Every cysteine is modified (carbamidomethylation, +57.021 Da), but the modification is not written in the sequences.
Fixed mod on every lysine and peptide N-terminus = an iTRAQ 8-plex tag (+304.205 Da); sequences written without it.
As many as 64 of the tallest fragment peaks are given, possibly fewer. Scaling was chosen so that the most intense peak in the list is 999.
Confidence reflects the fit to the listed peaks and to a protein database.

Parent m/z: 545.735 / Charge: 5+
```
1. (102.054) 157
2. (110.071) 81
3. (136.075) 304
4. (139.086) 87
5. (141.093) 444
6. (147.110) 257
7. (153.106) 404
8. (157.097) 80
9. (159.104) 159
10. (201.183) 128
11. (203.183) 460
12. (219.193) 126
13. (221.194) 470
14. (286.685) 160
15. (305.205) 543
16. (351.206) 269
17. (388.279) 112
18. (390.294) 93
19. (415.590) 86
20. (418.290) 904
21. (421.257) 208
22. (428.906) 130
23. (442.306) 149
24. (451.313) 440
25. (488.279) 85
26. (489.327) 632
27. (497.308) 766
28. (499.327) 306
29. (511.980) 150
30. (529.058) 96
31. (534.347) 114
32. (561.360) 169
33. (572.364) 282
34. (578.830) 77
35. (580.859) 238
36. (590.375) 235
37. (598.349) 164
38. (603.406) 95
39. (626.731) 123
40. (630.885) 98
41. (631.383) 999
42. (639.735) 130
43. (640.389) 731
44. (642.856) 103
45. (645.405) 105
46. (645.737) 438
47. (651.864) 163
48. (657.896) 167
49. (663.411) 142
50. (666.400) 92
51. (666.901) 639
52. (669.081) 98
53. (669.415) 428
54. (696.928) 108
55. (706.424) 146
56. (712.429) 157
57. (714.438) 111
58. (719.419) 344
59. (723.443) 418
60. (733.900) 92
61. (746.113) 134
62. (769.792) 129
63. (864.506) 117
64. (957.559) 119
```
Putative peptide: IATEAGKLATYNKK
Match probability: 0.99
Not ruled out: none found
PTMs: only the fixed ones
Formula: C95[13C]28H210N30[15N]4O33
Explained intensity: 61%
Peak labels:
```
1. (102.054) 157 = immonium E
2. (110.071) 81 = unassigned
3. (136.075) 304 = immonium Y
4. (139.086) 87 = unassigned
5. (141.093) 444 = unassigned
6. (147.110) 257 = unassigned
7. (153.106) 404 = unassigned
8. (157.097) 80 = unassigned
9. (159.104) 159 = unassigned
10. (201.183) 128 = unassigned
11. (203.183) 460 = unassigned
12. (219.193) 126 = unassigned
13. (221.194) 470 = unassigned
14. (286.685) 160 = unassigned
15. (305.205) 543 = cleaved tag
16. (351.206) 269 = unassigned
17. (388.279) 112 = unassigned
18. (390.294) 93 = a(1)
19. (415.590) 86 = unassigned
20. (418.290) 904 = b(1)
21. (421.257) 208 = y(5)^3
22. (428.906) 130 = unassigned
23. (442.306) 149 = y(2)^2
24. (451.313) 440 = y(1)
25. (488.279) 85 = unassigned
26. (489.327) 632 = b(2)
27. (497.308) 766 = unassigned
28. (499.327) 306 = y(3)^2
29. (511.980) 150 = unassigned
30. (529.058) 96 = unassigned
31. (534.347) 114 = unassigned
32. (561.360) 169 = int AGK
33. (572.364) 282 = b(3)-H2O
34. (578.830) 77 = unassigned
35. (580.859) 238 = y(4)^2
36. (590.375) 235 = b(3)
37. (598.349) 164 = unassigned
38. (603.406) 95 = int GKL
39. (626.731) 123 = y(8)^3
40. (630.885) 98 = unassigned
41. (631.383) 999 = y(5)^2
42. (639.735) 130 = unassigned
43. (640.389) 731 = b(7)^2
44. (642.856) 103 = unassigned
45. (645.405) 105 = unassigned
46. (645.737) 438 = y(9)^3
47. (651.864) 163 = unassigned
48. (657.896) 167 = y(6)-H2O^2
49. (663.411) 142 = unassigned
50. (666.400) 92 = unassigned
51. (666.901) 639 = y(6)^2
52. (669.081) 98 = unassigned
53. (669.415) 428 = y(10)^3
54. (696.928) 108 = b(8)^2
55. (706.424) 146 = unassigned
56. (712.429) 157 = y(11)^3
57. (714.438) 111 = y(7)-H2O^2
58. (719.419) 344 = b(4)
59. (723.443) 418 = y(7)^2
60. (733.900) 92 = unassigned
61. (746.113) 134 = y(12)^3
62. (769.792) 129 = y(13)^3
63. (864.506) 117 = b(11)^2
64. (957.559) 119 = unassigned
```

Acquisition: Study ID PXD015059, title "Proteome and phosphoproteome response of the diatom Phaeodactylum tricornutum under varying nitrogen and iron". Sample source (organism): Phaeodactylum tricornutum. Sample conditions: material: cells; fraction: fraction 3. Spectra were acquired on LTQ Orbitrap Velos.